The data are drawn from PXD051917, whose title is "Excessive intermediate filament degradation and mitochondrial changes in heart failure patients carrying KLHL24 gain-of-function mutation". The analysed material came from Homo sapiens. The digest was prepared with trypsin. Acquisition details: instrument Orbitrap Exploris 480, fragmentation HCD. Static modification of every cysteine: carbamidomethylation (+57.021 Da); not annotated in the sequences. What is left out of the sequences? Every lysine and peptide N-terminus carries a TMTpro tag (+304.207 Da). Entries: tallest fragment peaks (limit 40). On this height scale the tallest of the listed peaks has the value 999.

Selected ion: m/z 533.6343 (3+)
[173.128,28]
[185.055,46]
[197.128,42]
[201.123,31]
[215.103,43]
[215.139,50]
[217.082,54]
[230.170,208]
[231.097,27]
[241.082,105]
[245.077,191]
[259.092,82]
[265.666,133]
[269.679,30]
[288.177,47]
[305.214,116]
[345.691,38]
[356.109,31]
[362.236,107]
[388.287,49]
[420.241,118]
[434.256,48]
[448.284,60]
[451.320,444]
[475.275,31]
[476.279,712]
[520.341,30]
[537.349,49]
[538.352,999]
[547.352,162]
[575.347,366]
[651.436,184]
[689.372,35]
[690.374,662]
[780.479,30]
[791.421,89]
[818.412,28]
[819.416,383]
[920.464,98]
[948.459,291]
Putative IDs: {"GNVDEELSK": "99%"}
Mods: only the fixed ones
Formula: C56[13C]14H117N13[15N]4O24
Calculated mass: 1597.8808 Da
Precursor mass error: +0.1 ppm
Source protein: Protein phosphatase inhibitor 2 (PPP1R2, P41236)
Position in protein: 34-42
Observed mass: 1597.881 Da
Assigned peaks: internal-LS-CO (173.128), internal-LS (201.123), internal-VD (215.103), internal-DE-CO (217.082), internal-EE-CO (231.097), internal-EE-H2O (241.082), internal-DE (245.077), internal-EE (259.092), y2++ (269.679), tag ion (305.214), b1 (362.236), a2 (448.284), y1 (451.320), b2 (476.279), y2-H2O (520.341), y2 (538.352), a3 (547.352), b3 (575.347), y3 (651.436), b4 (690.374), y4 (780.479), a5 (791.421), b5 (819.416), a6 (920.464), b6 (948.459)